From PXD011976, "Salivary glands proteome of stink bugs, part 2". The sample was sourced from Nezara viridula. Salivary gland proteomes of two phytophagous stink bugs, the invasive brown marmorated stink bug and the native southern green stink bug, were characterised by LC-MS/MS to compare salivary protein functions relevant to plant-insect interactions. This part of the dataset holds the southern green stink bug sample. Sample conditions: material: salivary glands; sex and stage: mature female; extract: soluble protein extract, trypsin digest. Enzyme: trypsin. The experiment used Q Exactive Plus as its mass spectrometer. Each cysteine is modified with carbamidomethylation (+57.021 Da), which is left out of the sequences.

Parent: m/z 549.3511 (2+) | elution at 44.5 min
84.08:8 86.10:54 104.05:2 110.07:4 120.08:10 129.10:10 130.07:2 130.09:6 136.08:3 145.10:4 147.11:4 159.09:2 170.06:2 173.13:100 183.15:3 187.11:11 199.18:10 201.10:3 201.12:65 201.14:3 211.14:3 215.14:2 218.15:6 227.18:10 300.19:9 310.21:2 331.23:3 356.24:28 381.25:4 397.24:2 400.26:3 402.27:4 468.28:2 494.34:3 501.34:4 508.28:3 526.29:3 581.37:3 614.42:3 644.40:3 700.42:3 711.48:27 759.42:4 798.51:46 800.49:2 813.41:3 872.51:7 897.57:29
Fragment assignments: 147.11 y1+; 218.15 y2+; 331.23 y3+; 402.27 y4+; 501.34 y5+; 614.42 y6+; 711.48 y7+; 356.24 y7++; 798.51 y8+; 897.57 y9+; 201.12 b2+; 300.19 b3+; 129.10 y1-H2O+; 130.09 y1-NH3+; 173.13 a2+; 183.15 int PL-CO; 187.11 int VS; 211.14 int PL; 310.21 int PLV; 381.25 int PLVA; 397.24 int LVSP; 494.34 int PLVAL; 84.08 K-NH3 immonium; 86.10 L/I immonium
Potential peptides:
1) SLVSPLVALAK, near certain
Mods: none | Formula: C51H92N12O14 | Calculated monoisotopic mass: 1096.6856 Da | Explained intensity: 82% | Protein: UBR-type domain-containing protein (NEZAVI_LOCUS11662, A0A9P0MUG6) | Observed mass: 1096.688 Da | Order not fixed by the main ion series: S1-L2